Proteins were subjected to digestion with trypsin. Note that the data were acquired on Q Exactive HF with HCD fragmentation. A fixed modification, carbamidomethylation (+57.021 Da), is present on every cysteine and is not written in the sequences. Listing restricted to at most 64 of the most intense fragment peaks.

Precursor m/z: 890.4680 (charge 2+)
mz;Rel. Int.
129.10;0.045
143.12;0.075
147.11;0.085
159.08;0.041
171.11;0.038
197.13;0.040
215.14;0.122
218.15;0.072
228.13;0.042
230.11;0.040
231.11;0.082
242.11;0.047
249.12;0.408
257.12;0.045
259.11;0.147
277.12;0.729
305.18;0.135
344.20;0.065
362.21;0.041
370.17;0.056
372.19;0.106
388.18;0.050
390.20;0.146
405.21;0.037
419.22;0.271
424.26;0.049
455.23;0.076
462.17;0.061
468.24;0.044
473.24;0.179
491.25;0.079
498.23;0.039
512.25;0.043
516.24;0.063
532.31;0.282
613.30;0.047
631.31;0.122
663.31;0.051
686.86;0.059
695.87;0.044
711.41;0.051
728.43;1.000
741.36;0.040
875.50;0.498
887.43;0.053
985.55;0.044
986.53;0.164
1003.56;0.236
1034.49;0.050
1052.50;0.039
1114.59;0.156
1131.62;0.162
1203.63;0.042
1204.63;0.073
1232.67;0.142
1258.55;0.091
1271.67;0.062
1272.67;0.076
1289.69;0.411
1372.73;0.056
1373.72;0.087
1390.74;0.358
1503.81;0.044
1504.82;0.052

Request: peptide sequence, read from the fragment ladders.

The precursor sits at m/z 890.4680 with charge 2+, so the neutral mass is 1778.921 Da.

y series (read from the C-terminus; start 19.018, water plus a proton):
y1 147.11: +128.09 = K
y2 218.15: +71.04 = A
y3 305.18: +87.03 = S
y4 419.22: +114.04 = N
y5 532.31: +113.09 = L/I
y7 728.43: +196.12 = a gap (could be P + V, in either order)
y8 875.50: +147.07 = F
y9 1003.56: +128.06 = Q
y10 1131.62: +128.06 = Q
y11 1232.67: +101.05 = T
y12 1289.69: +57.02 = G
y13 1390.74: +101.05 = T
y14 1503.81: +113.07 = L/I
From the last y ion to the intact peptide (MH+): 276.12 = a gap (could be E + F, in either order)

The b ladder begins at 1.007 (a proton) and is read from the N-terminus:
b2 277.12: +276.11 = a gap (could be E + F, in either order)
b3 390.20: +113.08 = L/I
b4 491.25: +101.05 = T
b? 1052.50: +561.25 = a gap, not read here

So far the sequence reads <gap 276.11>LTGTQQF<gap 196.12>LNSAK, with masses in place of the unread parts. L is written for L/I.

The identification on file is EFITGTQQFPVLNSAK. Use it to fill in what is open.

- EF: calculated 276.111, observed 276.11
- PV: calculated 196.121, observed 196.12
The peptide's calculated mass is 1778.920 Da.

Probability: 99%
Fragment assignments: 129.10 -> y1-H2O; 147.11 -> y1; 159.08 -> int(TG); 197.13 -> int(PV); 215.14 -> int(IT); 218.15 -> y2; 228.13 -> int(LN); 230.11 -> int(TQ); 249.12 -> a2; 257.12 -> int(QQ); 259.11 -> b2-H2O; 277.12 -> b2; 305.18 -> y3; 344.20 -> int(FPV); 362.21 -> a3; 372.19 -> b3-H2O; 388.18 -> int(TGTQ); 390.20 -> b3; 419.22 -> y4; 424.26 -> int(PVLN); 473.24 -> b4-H2O; 491.25 -> b4; 532.31 -> y5; 631.31 -> b6-H2O; 686.86 -> y13-H2O^2; 695.87 -> y13^2; 711.41 -> y7-NH3; 728.43 -> y7; 875.50 -> y8; 887.43 -> b8-H2O; 985.55 -> y9-H2O; 986.53 -> y9-NH3; 1003.56 -> y9; 1034.49 -> b9-H2O; 1052.50 -> b9; 1114.59 -> y10-NH3; 1131.62 -> y10; 1232.67 -> y11; 1271.67 -> y12-H2O; 1272.67 -> y12-NH3; 1289.69 -> y12; 1372.73 -> y13-H2O; 1373.72 -> y13-H2O isotope; 1390.74 -> y13; 1503.81 -> y14; 1504.82 -> y14 isotope